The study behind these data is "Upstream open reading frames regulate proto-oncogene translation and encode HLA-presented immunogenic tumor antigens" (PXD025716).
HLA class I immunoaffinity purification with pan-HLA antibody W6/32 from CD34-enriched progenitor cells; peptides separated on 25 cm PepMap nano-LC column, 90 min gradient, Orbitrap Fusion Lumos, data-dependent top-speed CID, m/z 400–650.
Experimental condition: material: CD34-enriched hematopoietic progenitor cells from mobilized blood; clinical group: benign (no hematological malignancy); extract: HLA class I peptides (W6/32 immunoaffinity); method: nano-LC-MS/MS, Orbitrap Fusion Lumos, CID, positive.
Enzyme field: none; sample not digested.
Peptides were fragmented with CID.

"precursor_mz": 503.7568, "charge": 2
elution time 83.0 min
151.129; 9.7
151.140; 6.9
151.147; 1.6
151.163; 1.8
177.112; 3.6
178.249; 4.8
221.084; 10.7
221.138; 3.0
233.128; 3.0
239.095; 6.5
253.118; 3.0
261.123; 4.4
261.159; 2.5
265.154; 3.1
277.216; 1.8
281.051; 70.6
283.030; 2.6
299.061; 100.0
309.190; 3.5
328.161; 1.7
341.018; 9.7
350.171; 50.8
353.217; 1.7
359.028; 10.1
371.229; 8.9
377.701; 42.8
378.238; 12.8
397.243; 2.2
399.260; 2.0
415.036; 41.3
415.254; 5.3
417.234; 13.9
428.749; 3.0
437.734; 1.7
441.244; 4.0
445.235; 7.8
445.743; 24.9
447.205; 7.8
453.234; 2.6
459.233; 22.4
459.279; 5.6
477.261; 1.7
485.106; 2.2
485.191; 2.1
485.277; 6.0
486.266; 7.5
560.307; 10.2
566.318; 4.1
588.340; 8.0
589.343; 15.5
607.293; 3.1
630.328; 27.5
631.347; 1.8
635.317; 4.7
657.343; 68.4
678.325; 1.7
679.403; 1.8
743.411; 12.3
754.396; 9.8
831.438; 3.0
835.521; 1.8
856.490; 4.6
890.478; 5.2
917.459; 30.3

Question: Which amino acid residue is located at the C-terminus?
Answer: A, alanine.

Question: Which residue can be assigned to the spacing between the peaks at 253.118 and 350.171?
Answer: Observed 97.053, residue mass 97.053, matched to proline (P).

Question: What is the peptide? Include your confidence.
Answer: MPAFPLPYA (98%)

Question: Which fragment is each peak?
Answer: 253.118 -> y2 +YA; 350.171 -> y3 +P; 560.307 -> y5 +PL; 447.205 -> b4; 657.343 -> b6 +PL; 754.396 -> b7 +P; 917.459 -> b8 +Y

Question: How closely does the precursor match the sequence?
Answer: Calculated m/z 503.7570 implies an error of -0.3 ppm.